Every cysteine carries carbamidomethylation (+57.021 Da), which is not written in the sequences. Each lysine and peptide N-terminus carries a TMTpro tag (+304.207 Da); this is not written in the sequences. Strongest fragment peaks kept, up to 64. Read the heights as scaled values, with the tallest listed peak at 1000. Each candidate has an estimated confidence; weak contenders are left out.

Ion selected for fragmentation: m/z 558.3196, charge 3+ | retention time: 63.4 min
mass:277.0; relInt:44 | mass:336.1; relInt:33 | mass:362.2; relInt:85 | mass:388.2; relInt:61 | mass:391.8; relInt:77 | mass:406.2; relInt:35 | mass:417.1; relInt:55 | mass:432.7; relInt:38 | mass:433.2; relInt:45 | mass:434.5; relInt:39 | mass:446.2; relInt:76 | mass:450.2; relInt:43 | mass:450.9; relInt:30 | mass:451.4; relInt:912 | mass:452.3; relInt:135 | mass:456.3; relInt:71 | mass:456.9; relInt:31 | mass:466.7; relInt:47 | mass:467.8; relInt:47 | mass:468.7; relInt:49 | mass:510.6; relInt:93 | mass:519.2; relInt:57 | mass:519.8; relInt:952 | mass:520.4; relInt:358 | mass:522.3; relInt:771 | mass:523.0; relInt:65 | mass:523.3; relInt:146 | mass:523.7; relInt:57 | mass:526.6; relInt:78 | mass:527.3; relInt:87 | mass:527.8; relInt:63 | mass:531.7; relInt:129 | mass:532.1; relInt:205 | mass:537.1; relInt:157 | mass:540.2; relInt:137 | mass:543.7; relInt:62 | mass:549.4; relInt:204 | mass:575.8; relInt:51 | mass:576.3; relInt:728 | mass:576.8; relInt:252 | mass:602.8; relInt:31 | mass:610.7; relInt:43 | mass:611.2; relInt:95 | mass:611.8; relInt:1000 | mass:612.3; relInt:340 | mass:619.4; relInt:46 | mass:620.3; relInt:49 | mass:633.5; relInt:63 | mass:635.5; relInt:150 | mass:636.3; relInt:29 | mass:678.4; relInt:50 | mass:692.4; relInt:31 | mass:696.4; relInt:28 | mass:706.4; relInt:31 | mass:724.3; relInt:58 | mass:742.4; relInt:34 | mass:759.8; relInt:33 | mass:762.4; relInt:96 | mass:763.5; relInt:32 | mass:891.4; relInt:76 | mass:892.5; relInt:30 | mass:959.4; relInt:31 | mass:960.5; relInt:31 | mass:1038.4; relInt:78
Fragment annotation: 451.4 (y1), 522.3 (y2), 635.5 (y3), 391.8 (y4 2+), 456.3 (y5 2+), 520.4 (b2), 633.5 (b3), 762.4 (b4), 891.4 (b5), 519.8 (b6 2+), 576.3 (b7 2+), 611.8 (b8 2+), 452.3 (y1 iso1), 636.3 (y3 iso1), 763.5 (b4 iso1), 892.5 (b5 iso1)
Call: SQLEEM(ox)LAK
Estimated confidence: 99%
Molecular formula: C60[13C]14H127N13[15N]4O23S | Precursor error: +0.4 ppm | Source protein: ATP-dependent Clp protease proteolytic subunit (clpP, A0A291Q7T0) | Location: 181-189 | Organism: Streptomyces formicae

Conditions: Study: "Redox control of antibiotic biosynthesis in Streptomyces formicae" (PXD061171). The sample under study is from Streptomyces formicae. Recorded for this sample: material: whole-cell biomass; medium: SFM agar; time: 5 days growth. Proteolytic enzyme: trypsin. The peptide ions were fragmented by CID; the mass spectrometer was Orbitrap Eclipse. The fragment scans are low resolution (about ±0.5 m/z).